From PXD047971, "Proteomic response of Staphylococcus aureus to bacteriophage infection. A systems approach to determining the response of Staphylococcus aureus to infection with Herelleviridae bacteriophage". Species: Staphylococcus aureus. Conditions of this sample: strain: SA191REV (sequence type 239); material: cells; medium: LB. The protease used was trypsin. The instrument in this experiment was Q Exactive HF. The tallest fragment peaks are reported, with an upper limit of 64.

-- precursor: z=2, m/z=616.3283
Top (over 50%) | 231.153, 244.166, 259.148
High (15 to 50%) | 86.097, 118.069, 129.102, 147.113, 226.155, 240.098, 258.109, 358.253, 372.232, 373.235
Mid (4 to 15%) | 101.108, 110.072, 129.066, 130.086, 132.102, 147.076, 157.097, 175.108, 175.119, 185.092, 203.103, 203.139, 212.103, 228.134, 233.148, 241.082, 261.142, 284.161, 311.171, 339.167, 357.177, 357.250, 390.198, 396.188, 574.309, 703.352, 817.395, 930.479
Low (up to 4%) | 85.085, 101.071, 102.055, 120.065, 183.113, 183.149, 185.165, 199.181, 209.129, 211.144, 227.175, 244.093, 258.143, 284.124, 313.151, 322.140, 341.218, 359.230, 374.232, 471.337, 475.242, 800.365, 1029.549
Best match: TTVINEVYHR (prob. 90%)
PTMs: none; Precursor error: +5.2 ppm; Intensity explained: 14%; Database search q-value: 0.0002; From protein: Thymidylate kinase (tmk, P65248); Position in protein: 16-25; Taxon: Staphylococcus aureus; Residues the ladder does not order: Y8-H9
Labelled peaks:
  86.10 imm. L/I
  185.09 b2-H2O
  817.40 y6
  175.12 y1
  284.16 b3-H2O
  930.48 y7
  203.10 b2
  175.11 a2
  110.07 imm. H
  574.31 y4
  703.35 y5
  102.06 imm. E
  475.24 y3
  1029.55 y8
  800.37 y6-NH3